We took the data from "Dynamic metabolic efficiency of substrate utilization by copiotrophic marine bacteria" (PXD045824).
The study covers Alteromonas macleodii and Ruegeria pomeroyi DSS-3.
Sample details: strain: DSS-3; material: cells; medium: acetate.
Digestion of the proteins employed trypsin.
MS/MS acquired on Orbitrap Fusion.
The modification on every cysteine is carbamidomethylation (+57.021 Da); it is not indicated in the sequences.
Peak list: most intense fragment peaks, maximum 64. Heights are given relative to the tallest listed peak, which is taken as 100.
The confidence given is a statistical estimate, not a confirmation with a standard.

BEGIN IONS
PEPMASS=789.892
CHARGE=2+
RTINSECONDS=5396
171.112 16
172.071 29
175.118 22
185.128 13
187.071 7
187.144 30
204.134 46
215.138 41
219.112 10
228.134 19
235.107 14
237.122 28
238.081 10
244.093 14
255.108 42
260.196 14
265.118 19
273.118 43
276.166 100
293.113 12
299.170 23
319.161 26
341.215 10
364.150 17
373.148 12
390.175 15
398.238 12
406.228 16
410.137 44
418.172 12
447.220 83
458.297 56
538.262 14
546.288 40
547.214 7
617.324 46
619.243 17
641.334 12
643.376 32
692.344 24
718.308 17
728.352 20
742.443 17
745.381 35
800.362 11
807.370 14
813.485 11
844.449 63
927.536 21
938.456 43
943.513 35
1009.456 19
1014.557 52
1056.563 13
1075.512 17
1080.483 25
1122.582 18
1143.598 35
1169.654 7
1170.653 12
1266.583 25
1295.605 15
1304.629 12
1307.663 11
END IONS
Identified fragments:
- 447.220: y5
- 844.449: y9
- 1014.557: y11
- 204.134: y2
- 617.324: y7
- 273.118: b3
- 255.108: b3-H2O
- 546.288: y6
- 745.381: y8
- 1143.598: y12
- 943.513: y10
- 172.071: b2
- 237.122: internal TY-CO
- 319.161: y3
- 299.170: internal VQA
- 728.352: y8-NH3
- 265.118: internal TY
- 228.134: internal VQ
- 718.308: b7-NH3
- 364.150: internal YEA
- 171.112: internal AV
- 244.093: internal GAD
- 293.113: internal YE
- 398.238: internal AVVQ
- 418.172: b4-H2O
- 187.071: internal AD
- 547.214: b5-H2O
Likeliest peptide: GNTYEAVVQAVGADGK, 99%
Chemical formula: C67H107N19O25 | Cleavages seen: 12 of 15 | Organism: Ruegeria pomeroyi | Stretches of unproven order: G1-N2, G12-A13, G15-K16